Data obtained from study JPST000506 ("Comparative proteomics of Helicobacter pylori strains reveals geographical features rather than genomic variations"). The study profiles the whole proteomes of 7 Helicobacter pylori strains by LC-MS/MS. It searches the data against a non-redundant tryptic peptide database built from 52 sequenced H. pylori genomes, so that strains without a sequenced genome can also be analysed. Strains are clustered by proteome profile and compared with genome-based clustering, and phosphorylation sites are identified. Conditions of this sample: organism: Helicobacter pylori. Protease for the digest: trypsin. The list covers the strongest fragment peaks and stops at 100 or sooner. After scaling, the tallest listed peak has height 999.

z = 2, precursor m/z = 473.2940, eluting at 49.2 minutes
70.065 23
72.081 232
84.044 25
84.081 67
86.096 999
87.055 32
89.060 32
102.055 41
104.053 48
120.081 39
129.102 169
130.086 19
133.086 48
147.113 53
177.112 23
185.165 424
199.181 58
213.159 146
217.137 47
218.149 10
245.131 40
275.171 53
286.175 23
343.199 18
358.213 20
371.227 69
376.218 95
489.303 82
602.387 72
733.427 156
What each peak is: 147.113 [y1], 218.149 [y2], 275.171 [y3], 376.218 [y4], 489.303 [y5], 602.387 [y6], 733.427 [y7], 213.159 [b2], 129.102 [y1-H2O], 130.086 [y1-NH3], 358.213 [y4-H2O], 185.165 [a2], 217.137 [internal ML-CO], 245.131 [internal ML], 343.199 [internal LTGA], 72.081 [immonium V], 84.081 [immonium K-NH3], 86.096 [immonium L/I], 104.053 [immonium M]
Interpretation: LVMLLTGAK 99%
Modified residues: none
Formula: C43H80N10O11S
Monoisotopic mass: 944.5729 Da
Precursor error: +0.6 ppm
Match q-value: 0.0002
Measured neutral mass: 944.573 Da